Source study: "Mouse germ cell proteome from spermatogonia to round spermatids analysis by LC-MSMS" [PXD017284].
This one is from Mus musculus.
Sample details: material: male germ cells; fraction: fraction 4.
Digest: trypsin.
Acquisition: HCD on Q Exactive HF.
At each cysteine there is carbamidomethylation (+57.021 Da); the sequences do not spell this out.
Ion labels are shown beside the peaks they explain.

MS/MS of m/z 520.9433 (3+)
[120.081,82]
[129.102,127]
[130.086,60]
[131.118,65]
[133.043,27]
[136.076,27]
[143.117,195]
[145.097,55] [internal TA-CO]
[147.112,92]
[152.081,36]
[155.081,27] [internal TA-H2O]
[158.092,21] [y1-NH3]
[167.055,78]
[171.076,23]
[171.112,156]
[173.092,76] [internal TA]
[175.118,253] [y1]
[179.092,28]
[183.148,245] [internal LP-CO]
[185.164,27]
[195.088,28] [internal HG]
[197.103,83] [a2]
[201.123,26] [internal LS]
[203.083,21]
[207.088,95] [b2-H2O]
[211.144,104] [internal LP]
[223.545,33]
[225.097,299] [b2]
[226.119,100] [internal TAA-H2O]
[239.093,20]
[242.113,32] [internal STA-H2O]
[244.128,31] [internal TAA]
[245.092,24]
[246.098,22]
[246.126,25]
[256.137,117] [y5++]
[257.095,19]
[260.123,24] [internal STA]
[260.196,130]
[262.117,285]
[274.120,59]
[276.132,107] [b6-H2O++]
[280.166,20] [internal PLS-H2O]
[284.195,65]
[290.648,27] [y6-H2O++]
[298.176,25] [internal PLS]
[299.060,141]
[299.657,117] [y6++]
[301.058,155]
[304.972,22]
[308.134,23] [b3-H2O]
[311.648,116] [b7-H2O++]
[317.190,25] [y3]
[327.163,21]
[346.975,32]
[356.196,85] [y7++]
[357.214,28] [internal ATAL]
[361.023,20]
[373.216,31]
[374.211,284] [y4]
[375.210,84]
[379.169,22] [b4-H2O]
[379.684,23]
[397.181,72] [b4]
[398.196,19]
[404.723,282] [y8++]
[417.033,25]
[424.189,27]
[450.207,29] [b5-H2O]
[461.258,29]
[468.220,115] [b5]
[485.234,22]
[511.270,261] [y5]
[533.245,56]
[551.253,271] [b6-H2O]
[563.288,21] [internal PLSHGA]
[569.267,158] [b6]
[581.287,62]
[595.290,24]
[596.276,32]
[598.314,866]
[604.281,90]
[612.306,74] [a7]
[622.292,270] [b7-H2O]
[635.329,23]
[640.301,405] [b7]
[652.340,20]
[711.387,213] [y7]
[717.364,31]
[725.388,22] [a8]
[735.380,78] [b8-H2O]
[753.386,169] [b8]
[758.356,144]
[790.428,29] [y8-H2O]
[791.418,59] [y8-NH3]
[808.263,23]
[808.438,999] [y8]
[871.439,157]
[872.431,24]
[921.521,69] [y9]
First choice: HSTAATALPLSHGAAR
Match probability: 0.99
Competing matches: none in contention
Mods: none | Chemical formula: C66H109N23O21 | Precursor error: -5.6 ppm | Matched intensity: 61% | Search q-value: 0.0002 | Protein: GRB10-interacting GYF protein 1 (Gigyf1, Q99MR1) | Species: Mus musculus | Measured neutral mass: 1559.808 Da